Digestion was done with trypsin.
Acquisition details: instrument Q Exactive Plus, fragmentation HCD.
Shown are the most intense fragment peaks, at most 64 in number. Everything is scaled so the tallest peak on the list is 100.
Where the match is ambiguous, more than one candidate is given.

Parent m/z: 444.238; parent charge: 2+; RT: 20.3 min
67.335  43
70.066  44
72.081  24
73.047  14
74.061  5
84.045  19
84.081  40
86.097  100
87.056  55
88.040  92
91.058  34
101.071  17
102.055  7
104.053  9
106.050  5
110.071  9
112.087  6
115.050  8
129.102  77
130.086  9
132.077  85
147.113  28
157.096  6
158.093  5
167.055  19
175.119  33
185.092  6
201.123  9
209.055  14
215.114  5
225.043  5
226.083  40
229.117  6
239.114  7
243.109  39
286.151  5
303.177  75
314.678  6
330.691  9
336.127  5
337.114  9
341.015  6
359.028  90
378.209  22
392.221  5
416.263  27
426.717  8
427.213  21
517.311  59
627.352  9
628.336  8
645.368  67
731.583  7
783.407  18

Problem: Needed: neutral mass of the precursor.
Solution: The calculation (m/z − 1.00728) × 2 returns 886.461 Da.

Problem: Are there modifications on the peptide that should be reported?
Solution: No, there is none to report.

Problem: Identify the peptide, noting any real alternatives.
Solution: {"NQQTIGAR": "99%"}

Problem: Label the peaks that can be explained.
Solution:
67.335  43 unknown
70.066  44 unknown
72.081  24 unknown
73.047  14 unknown
74.061  5 imm. T
84.045  19 imm. Q-NH3
84.081  40 unknown
86.097  100 imm. L/I
87.056  55 a1
88.040  92 unknown
91.058  34 unknown
101.071  17 imm. Q
102.055  7 unknown
104.053  9 unknown
106.050  5 unknown
110.071  9 unknown
112.087  6 imm. R-NH3
115.050  8 unknown
129.102  77 unknown
130.086  9 unknown
132.077  85 unknown
147.113  28 unknown
157.096  6 unknown
158.093  5 y1-NH3
167.055  19 unknown
175.119  33 y1
185.092  6 unknown
201.123  9 unknown
209.055  14 unknown
215.114  5 a2
225.043  5 unknown
226.083  40 b2-NH3
229.117  6 unknown
239.114  7 unknown
243.109  39 b2
286.151  5 y3-NH3
303.177  75 y3
314.678  6 y6-NH3^2+
330.691  9 unknown
336.127  5 unknown
337.114  9 unknown
341.015  6 unknown
359.028  90 unknown
378.209  22 y7-H2O^2+
392.221  5 unknown
416.263  27 y4
426.717  8 unknown
427.213  21 unknown
517.311  59 y5
627.352  9 y6-H2O
628.336  8 y6-NH3
645.368  67 y6
731.583  7 unknown
783.407  18 unknown

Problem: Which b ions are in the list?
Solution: b2.

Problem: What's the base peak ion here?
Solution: The ion observed at m/z 86.097 is imm. L/I. It represents the immonium ion of leucine or isoleucine.